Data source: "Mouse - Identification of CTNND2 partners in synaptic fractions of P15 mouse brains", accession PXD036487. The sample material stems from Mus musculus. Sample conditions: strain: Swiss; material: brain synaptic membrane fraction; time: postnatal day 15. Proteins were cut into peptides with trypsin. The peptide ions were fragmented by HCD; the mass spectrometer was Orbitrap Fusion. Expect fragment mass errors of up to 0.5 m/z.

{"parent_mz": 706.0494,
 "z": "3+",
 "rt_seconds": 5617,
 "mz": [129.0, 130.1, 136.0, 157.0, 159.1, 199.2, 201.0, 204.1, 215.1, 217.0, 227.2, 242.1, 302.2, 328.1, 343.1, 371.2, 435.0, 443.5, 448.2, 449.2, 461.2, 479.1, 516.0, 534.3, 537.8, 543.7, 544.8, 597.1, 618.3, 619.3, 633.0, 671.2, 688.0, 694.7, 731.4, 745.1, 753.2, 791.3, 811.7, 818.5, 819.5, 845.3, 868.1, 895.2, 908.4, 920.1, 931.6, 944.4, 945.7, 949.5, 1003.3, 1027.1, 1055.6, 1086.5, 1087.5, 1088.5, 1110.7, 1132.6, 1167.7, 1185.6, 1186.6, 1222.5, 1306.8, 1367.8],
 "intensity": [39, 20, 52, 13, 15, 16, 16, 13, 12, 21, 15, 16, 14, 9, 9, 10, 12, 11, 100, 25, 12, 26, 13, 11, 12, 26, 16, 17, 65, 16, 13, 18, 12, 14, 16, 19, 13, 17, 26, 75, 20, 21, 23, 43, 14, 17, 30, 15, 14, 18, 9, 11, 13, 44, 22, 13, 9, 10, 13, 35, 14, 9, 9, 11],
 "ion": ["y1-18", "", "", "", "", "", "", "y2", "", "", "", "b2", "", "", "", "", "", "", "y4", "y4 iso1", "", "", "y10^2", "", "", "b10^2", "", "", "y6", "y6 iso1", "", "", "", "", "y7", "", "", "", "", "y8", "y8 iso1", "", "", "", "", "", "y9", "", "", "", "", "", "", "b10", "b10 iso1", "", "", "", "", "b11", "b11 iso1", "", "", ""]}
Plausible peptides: {"KIPCDVTEAEVISLGLPFGK": "very strong"}
Elemental formula: C96H158N22O29S
Monoisotopic mass: 2115.1286 Da
Intensity explained: 43%
Backbone bonds with an ion: 8 of 19
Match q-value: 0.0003
Protein match: Polypyrimidine tract-binding protein 3 (Ptbp3, Q8BHD7)
Measured neutral mass: 2115.126 Da